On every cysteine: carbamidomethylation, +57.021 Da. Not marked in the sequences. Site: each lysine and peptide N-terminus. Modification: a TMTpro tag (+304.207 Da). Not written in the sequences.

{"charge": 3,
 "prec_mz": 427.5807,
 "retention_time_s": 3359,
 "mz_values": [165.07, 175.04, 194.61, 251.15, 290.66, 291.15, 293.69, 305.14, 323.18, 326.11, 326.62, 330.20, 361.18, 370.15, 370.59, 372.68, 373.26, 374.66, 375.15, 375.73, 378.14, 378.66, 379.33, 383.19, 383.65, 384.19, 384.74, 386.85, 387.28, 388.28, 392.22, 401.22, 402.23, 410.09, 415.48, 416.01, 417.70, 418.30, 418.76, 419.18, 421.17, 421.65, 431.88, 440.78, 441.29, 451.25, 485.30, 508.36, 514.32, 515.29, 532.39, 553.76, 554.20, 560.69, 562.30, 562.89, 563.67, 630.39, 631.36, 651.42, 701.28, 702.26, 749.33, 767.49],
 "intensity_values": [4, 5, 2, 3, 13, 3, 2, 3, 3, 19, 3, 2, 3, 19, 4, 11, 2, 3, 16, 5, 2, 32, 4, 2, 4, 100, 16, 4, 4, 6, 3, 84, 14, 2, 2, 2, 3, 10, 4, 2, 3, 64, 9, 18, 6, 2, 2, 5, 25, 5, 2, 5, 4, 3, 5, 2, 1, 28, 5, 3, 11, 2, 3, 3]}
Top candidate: LPDHLPER
How sure: 0.99
Next best: none
Mods: only the fixed ones; Formula: C51[13C]7H94N14[15N]2O16; Calculated monoisotopic mass: 1279.7209 Da; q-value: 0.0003; Measured neutral mass: 1279.720 Da; Residues the ladder does not order: P6-E7
Annotation: y1 175.04, y5++ 326.11, y6++ 383.65, y3 401.22, y3 iso1 402.23, b1 418.30, prec-H2O+++ 421.65, b5-H2O++ 431.88, b5++ 440.78, y4 514.32, b3 630.39, b3 iso1 631.36, y5 651.42, b4 767.49

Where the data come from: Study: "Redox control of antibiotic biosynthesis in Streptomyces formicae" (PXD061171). The specimen is from Streptomyces formicae. Experimental condition: material: whole-cell biomass; medium: SFM agar; time: 5 days growth. Digested with trypsin. Spectra from Orbitrap Eclipse, fragmentation method CID. MS2 resolution: low (0.5 m/z tolerance).